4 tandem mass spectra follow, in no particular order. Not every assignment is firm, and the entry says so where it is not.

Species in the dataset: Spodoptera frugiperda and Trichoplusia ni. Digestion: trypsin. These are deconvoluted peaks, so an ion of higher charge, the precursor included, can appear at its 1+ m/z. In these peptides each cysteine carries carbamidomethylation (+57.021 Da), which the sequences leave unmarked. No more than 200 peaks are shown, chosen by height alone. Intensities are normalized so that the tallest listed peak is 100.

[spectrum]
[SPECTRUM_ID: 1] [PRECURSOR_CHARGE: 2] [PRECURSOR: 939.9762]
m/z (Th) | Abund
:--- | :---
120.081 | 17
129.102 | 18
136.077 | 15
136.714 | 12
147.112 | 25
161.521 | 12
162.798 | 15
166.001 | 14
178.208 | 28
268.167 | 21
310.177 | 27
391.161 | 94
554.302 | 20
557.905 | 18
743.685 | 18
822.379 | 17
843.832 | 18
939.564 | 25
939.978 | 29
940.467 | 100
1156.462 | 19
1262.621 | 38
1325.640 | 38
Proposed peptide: FQDILHTLNQDIMYK
Est. probability: 0.90
Modifications: none; Backbone bonds with an ion: 5 of 14
Annotated peaks: 120.081 is F immonium, 129.102 is y1-18, 136.077 is Y immonium, 147.112 is y1, 310.177 is y2, 391.161 is b3, 554.302 is y4, 939.978 is precursor^2, 1262.621 is y10, 1325.640 is b11

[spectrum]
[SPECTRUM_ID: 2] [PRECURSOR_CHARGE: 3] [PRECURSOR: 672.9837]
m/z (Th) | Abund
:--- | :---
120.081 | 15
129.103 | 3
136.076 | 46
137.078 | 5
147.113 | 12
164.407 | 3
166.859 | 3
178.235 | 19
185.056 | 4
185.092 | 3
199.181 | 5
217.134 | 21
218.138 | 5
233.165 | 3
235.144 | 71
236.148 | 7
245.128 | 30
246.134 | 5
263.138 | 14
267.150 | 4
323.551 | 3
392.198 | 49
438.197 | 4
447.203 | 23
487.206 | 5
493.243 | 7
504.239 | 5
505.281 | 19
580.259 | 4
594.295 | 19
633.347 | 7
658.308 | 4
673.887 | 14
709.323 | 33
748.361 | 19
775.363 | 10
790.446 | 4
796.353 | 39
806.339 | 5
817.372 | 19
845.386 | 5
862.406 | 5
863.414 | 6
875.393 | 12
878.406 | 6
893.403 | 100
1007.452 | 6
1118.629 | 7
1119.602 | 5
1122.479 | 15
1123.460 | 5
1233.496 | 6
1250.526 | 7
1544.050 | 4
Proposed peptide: YVPFFLQDNPSDTSCVK
Est. probability: 0.99
Modifications: only the fixed ones; Backbone bonds with an ion: 10 of 16
Annotated peaks: 120.081 is F immonium, 129.103 is y1-18, 136.076 is Y immonium, 137.078 is Y immonium isotope, 147.113 is y1, 185.092 is int PS, 235.144 is a2, 236.148 is a2 isotope, 245.128 is b2-18, 246.134 is b2-18 isotope, 263.138 is b2, 392.198 is int PFF, 438.197 is y8-18^2, 447.203 is y8^2, 493.243 is y4, 505.281 is int PFFL, 594.295 is y5, 709.323 is y6, 796.353 is y7, 875.393 is y8-18, 893.403 is y8, 1007.452 is y9, 1122.479 is y10, 1233.496 is y11-17, 1250.526 is y11

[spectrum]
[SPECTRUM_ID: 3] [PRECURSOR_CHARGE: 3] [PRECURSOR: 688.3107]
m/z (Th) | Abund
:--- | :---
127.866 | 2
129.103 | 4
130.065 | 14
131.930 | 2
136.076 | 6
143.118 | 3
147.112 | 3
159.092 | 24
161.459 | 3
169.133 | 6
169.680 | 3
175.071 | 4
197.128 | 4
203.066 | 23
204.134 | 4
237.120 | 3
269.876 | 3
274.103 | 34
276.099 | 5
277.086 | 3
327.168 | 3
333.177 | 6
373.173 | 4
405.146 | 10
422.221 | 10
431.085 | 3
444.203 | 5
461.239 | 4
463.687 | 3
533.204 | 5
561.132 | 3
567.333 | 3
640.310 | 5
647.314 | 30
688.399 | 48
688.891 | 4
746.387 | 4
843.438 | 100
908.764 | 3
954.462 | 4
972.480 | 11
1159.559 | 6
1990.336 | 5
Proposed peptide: SDAVGAM[Oxidation]EQWEPVWQEGK
Est. probability: 0.99
Modifications: oxidation on M7; Backbone bonds with an ion: 11 of 17
Annotated peaks: 129.103 is y1-18, 147.112 is y1, 159.092 is W immonium, 169.133 is int PV-28, 175.071 is a2, 197.128 is int PV, 203.066 is b2, 204.134 is y2, 274.103 is b3, 277.086 is int M[Oxidation]E, 333.177 is y3, 373.173 is b4, 405.146 is int M[Oxidation]EQ, 422.221 is y7^2, 444.203 is y4-17, 461.239 is y4, 640.310 is int PVWQE, 647.314 is y5, 746.387 is y6, 843.438 is y7, 954.462 is y8-18, 972.480 is y8

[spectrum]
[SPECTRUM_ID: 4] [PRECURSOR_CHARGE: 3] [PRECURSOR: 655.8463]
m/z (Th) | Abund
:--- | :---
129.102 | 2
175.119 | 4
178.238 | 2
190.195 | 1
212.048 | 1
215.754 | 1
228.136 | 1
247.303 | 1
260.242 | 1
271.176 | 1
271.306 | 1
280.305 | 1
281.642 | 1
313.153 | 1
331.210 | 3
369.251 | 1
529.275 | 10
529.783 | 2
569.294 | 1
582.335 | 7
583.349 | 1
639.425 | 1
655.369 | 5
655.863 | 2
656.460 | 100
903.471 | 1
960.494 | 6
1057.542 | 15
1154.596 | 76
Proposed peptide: unknown